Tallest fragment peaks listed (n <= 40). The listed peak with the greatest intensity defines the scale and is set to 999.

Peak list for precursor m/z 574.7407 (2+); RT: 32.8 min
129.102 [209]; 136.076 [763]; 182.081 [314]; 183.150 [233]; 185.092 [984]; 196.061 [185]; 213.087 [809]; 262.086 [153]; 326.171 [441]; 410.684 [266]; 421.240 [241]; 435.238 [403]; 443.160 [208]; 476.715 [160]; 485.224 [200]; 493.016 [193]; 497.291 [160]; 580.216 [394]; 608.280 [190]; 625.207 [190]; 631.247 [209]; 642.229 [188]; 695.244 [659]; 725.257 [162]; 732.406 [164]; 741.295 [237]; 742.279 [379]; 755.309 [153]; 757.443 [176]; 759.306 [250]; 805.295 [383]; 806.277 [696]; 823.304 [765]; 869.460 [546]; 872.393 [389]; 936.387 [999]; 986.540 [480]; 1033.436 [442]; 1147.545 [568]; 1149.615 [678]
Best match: DPLQDHNM(+15.99)Y - 0.99
Mods: oxidation on M8; Chemical formula: C48H69N13O18S; Theoretical neutral mass: 1147.4604 Da; Neutral mass: 1147.467 Da; Order taken from the database: none
Peak labels: 136.076 immonium Y | 182.081 y1 | 185.092 a2 | 213.087 b2 | 262.086 int NM(+15.99) | 326.171 b3 | 410.684 b7^2+ | 443.160 y3 | 580.216 y4 | 631.247 y5-CH4SO | 695.244 y5 | 759.306 y6-CH4SO | 805.295 y6-H2O | 806.277 y6-NH3 | 823.304 y6 | 872.393 y7-CH4SO | 936.387 y7 | 1033.436 y8

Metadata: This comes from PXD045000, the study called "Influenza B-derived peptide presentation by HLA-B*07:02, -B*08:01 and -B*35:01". Sample origin: Homo sapiens. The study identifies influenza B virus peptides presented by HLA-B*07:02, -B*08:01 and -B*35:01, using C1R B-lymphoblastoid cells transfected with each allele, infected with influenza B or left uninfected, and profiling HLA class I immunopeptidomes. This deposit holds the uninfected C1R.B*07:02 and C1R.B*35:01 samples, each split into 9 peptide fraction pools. Sample conditions: strain: C1R.B*35:01; material: B-lymphoblastoid cells; genotype: transfected with HLA-B*35:01; treatment: uninfected; extract: HLA class I peptides immunopurified with W6/32 antibody; fraction: pool 4. Enzyme: none (no digestion step). For these measurements the instrument was Q Exactive.